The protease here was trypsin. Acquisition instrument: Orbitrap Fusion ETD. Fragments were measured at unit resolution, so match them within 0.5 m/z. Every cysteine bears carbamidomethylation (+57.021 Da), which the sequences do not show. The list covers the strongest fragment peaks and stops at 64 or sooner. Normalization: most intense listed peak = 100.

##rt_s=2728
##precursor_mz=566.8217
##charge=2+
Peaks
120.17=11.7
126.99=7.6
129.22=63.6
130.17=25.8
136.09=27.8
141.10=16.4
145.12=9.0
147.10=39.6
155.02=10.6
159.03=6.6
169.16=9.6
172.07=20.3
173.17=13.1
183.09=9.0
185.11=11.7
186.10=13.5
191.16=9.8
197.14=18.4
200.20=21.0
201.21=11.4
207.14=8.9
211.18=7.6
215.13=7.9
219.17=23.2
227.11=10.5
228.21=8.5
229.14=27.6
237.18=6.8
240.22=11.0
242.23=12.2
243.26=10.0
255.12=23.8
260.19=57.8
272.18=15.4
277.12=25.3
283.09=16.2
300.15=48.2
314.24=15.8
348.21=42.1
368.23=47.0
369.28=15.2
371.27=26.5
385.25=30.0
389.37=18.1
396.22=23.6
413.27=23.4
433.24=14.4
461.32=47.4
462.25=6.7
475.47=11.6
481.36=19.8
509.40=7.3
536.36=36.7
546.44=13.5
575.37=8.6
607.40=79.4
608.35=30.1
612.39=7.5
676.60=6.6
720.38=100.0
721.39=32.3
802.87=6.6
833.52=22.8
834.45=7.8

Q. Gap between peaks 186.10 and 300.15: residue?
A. The residue mass of asparagine (N) is 114.04, which matches the gap of 114.05.

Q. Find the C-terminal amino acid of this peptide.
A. Lysine, i.e. K.

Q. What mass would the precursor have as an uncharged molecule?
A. Evaluating 2 × (m/z − 1.00728) gives 1131.629 Da.

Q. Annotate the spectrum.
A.
147.10: y1 +K
260.19: y2 +I
389.37: y3 +E
536.36: y4 +F
607.40: y5 +A
720.38: y6 +I
833.52: y7 +I
129.22: b2 +AG
186.10: b3 +G
300.15: b4 +N
413.27: b5 +I
242.23: y2-H2O
371.27: y3-H2O
283.09: b4-NH3
396.22: b5-NH3
509.40: b6-NH3
272.18: a4
120.17: Imm-F
608.35: y5 isotope
721.39: y6 isotope
834.45: y7 isotope

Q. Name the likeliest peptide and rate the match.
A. AGGNIIAFEIK
Assignment confidence: very strong, 99%

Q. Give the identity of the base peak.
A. The ion at m/z 720.38 is y6, corresponding to the last 6 residues (IAFEIK), charge 1+.

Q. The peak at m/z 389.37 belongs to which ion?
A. mz=389.37; ion=y3; description=the last 3 residues (EIK), charge 1+